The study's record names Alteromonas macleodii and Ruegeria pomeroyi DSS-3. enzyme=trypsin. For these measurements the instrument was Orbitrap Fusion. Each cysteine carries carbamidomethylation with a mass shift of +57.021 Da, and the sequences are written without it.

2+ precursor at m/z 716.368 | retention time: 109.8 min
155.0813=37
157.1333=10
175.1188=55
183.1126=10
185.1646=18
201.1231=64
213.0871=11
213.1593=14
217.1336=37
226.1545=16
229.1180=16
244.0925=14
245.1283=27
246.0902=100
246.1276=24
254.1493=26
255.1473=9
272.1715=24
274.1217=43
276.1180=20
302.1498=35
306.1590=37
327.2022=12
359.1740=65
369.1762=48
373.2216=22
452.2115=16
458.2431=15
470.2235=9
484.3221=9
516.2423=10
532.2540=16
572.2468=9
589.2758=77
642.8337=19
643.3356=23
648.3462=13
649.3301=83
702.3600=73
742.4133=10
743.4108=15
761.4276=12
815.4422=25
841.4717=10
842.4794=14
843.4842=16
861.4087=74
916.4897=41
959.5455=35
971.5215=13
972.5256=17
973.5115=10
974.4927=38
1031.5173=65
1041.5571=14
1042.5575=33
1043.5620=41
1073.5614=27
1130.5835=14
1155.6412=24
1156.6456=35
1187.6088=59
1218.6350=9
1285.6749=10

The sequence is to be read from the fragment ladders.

The neutral mass calculated from the precursor m/z 716.368 and charge 2+ is 1430.721 Da.

y ions in order from the C-terminus, measured from water plus a proton (19.018):
y1 175.1188: +156.1010 = R
y2 306.1590: +131.0402 = M
y4 532.2540: +226.0950 = a gap that may be E + P (this step gives no order)
y5 589.2758: +57.0218 = G
y6 702.3600: +113.0842 = L/I
y7 815.4422: +113.0822 = L/I
y8 916.4897: +101.0475 = T
y9 1031.5173: +115.0276 = D
y10 1130.5835: +99.0662 = V
y11 1187.6088: +57.0253 = G
MH+ exceeds the last y ion by 244.12, corresponding to a gap that may be F + P, or L/I + M (this step gives no order)

b fragments, read from the N-terminus, starting with one proton (1.007):
b2 245.1283: +244.1210 = a gap that may be F + P, or L/I + M (this step gives no order)
b3 302.1498: +57.0215 = G
b5 516.2423: +214.0925 = a gap that may be D + V (this step gives no order)

Partial sequence: [244.1210 Da]GVDTLLG[226.0950 Da]MR. I and L are not distinguished.

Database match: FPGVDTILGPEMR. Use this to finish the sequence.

The gap of 244.1210 is FP, calculated 244.121.
The gap of 226.0950 is PE, calculated 226.095.
Calculated mass 1430.723 Da; observed 1430.721 Da.

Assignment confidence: secure
Interpreted peaks:
175.1188 → y1
217.1336 → a2
245.1283 → b2
254.1493 → PGV internal
302.1498 → b3
306.1590 → y2
369.1762 → PGVD internal
470.2235 → PGVDT internal
516.2423 → b5
532.2540 → y4
572.2468 → y5-NH3
589.2758 → y5
642.8337 → y12²⁺
643.3356 → y12²⁺ M+1
702.3600 → y6
815.4422 → y7
916.4897 → y8
1031.5173 → y9
1130.5835 → y10
1187.6088 → y11